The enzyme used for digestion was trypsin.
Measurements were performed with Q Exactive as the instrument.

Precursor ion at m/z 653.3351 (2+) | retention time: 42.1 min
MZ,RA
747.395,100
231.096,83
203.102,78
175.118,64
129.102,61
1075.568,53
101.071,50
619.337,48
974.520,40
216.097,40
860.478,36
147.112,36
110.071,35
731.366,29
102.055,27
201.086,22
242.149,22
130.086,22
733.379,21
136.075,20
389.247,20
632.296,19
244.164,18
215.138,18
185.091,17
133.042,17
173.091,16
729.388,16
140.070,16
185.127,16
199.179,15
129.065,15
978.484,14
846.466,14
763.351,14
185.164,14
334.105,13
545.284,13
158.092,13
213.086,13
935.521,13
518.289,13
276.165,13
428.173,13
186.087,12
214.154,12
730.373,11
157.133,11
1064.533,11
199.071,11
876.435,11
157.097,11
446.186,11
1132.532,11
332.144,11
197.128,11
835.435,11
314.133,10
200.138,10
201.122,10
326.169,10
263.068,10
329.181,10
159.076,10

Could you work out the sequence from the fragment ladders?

With a charge of 2+, the precursor at m/z 653.3351 amounts to 1304.656 Da as a neutral molecule.

y series, C-terminal residue first, counted from water plus a proton (19.018):
y1 175.118: +156.100 = R
y2 276.165: +101.047 = T
y3 389.247: +113.082 = L/I
y4 518.289: +129.042 = E
y5 619.337: +101.048 = T
y6 747.395: +128.058 = Q
y7 860.478: +113.083 = L/I
y8 974.520: +114.042 = N
y9 1075.568: +101.048 = T
Taking the last y ion from MH+ leaves 230.09 = possibly E + T, or M + V (order not shown)

b ions in order from the N-terminus, measured from a proton (1.007):
b2 231.096: +230.089 = possibly E + T (order not shown)
b3 332.144: +101.048 = T
b4 446.186: +114.042 = N

Reading, N- to C-terminus: [230.089 Da]TNLQTELTR (unresolved stretches are given as masses). Any L could be I.

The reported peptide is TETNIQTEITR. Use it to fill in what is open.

TE weighs 230.090, for the gap of 230.089.
Its calculated mass is 1304.657 Da, and the precursor gives 1304.656.

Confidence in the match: secure
Explained peaks: 101.071 immonium Q; 102.055 immonium E; 158.092 y1-NH3; 175.118 y1; 197.128 internal-IT-H2O; 203.102 a2; 213.086 b2-H2O; 214.154 internal-IQ-CO; 215.138 internal-IT; 216.097 internal-TN; 231.096 b2; 242.149 internal-IQ; 276.165 y2; 314.133 b3-H2O; 329.181 internal-TNI; 332.144 b3; 389.247 y3; 428.173 b4-H2O; 446.186 b4; 518.289 y4; 619.337 y5; 729.388 y6-H2O; 730.373 y6-NH3; 747.395 y6; 860.478 y7; 974.520 y8; 1075.568 y9